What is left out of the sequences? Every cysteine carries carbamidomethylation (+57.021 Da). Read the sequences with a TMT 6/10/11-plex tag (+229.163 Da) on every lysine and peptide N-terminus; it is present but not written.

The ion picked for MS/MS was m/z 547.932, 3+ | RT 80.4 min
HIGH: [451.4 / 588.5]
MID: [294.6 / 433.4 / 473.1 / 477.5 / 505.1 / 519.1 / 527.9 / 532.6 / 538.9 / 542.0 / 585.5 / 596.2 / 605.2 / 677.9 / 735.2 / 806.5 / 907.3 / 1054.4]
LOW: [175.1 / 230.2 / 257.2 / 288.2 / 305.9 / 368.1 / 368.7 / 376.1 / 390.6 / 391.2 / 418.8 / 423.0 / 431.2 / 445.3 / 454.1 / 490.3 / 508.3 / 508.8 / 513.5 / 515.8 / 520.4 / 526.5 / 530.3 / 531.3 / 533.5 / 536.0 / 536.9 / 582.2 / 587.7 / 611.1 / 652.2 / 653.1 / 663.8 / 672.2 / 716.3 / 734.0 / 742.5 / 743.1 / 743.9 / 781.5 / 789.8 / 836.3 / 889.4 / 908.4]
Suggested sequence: QDDW(diox)TFHYLR - probable
Mods: dioxidation on W4 | Intensity explained: 53% | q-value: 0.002 | Taxon: Mus musculus | Observed mass: 1640.774 Da
Annotation: 175.1 = y1 | 288.2 = y2 | 451.4 = y3 | 735.2 = y5 | 368.1 = y5++ | 836.3 = y6 | 418.8 = y6++ | 585.5 = y8++ | 473.1 = b2 | 806.5 = b4 | 907.3 = b5 | 454.1 = b5++ | 596.2 = b7++ | 677.9 = b8++ | 294.6 = y4++ or b3++ | 527.9 = y7++ or b6++ | 588.5 = y4 or b3 | 1054.4 = b6 or y7 | 542.0 = parent-H2O+++ | 908.4 = b5 isotope

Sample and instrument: The sample was obtained from Mus musculus. Experimental condition: strain: C57BL/6J background; material: hippocampus; time: postnatal day 20; extract: total proteome (phospho-enrichment flow-through), high-pH reversed-phase fraction; tmt mix: 5 control and 5 Ndr1/2 double knockout hippocampi; fraction: high-pH fraction 4. Enzyme used for proteolysis: trypsin. Instrument = Orbitrap Eclipse; fragmentation = CID. Low-resolution MS/MS; allow 0.5 m/z on fragment masses.